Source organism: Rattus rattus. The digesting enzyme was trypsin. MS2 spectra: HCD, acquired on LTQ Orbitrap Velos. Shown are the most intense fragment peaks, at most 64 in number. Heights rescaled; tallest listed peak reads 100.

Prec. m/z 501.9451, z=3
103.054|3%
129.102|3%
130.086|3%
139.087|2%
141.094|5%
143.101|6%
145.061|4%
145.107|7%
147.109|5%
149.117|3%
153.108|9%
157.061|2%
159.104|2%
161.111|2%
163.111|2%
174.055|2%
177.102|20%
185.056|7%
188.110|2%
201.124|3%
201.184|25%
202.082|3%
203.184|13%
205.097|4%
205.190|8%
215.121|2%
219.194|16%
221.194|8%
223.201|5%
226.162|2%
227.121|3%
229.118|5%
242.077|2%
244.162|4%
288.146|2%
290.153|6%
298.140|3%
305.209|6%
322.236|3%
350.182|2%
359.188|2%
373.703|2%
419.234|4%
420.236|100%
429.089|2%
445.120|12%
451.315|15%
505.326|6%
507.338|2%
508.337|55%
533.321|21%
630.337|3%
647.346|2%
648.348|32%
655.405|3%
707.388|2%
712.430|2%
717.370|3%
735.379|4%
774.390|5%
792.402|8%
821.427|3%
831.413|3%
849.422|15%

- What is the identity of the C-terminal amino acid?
  Lysine, i.e. K.

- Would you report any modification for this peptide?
  Yes, it bears an iTRAQ 8-plex tag on the N-terminus and an iTRAQ 8-plex tag on K9.

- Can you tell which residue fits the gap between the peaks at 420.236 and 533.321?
  Peak-to-peak difference 113.085; matches leucine or isoleucine (L/I), residue mass 113.084.

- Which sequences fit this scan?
  [+304.2054]-DLDSGGFGK[+304.2054] (confidence 99%)

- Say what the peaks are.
  145.061  internal SG
177.102  internal GF-CO
201.124  internal LD-CO
202.082  internal SGG
205.097  internal GF
226.162  y1 2+
229.118  internal LD
305.209  intact tag
420.236  b1
451.315  y1
505.326  a2
508.337  y2
533.321  b2
630.337  b3-H2O
648.348  b3
655.405  y3
707.388  a4
712.430  y4
717.370  b4-H2O
735.379  b4
774.390  b5-H2O
792.402  b5
821.427  a6
831.413  b6-H2O
849.422  b6